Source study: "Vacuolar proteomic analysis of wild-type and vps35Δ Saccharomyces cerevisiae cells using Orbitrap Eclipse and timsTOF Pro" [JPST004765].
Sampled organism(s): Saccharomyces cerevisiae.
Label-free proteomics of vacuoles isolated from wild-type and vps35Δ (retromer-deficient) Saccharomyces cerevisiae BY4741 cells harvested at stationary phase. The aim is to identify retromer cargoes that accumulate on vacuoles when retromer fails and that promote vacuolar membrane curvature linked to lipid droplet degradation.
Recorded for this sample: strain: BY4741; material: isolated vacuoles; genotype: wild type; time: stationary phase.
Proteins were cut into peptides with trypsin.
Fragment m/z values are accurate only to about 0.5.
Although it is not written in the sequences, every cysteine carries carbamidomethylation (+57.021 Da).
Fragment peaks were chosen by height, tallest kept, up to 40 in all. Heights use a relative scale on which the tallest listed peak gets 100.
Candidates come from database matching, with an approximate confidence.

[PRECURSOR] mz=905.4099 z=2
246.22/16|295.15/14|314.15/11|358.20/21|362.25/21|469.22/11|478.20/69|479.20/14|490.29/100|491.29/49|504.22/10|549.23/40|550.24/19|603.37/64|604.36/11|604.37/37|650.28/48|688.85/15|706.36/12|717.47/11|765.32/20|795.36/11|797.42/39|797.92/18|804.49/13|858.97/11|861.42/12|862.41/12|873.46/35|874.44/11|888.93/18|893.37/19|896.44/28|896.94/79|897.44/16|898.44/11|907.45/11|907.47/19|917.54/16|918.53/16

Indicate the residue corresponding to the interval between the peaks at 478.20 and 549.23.
Gap: 71.03 | Match: alanine (A) | Residue mass: 71.04

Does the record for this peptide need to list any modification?
Yes. To report: oxidation on M4.

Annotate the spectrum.
246.22 = y_2 +VK; 490.29 = y_4 +ED; 603.37 = y_5 +I; 917.54 = y_8 +NSI; 797.42 = y_14++; 478.20 = b_4; 549.23 = b_5 +A; 650.28 = b_6 +T; 765.32 = b_7 +D; 893.37 = b_8 +Q; 314.15 = b_3-NH3; 896.44 = precursor-H2O++; 479.20 = b_4 M+1; 550.24 = b_5 M+1; 604.36 = y_5 M+1

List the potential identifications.
TDNM[Oxidation]ATDQNSIIEDVK
Match confidence: 0.99

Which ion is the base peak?
Peak m/z 490.29 -> y_4: the last 4 residues (EDVK), charge 1+.

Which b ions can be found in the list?
b4, b5, b6, b7 and b8.

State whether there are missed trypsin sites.
Count: 0.

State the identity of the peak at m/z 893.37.
The signal at m/z 893.37 corresponds to b_8, namely the first 8 residues (TDNMATDQ), charge 1+.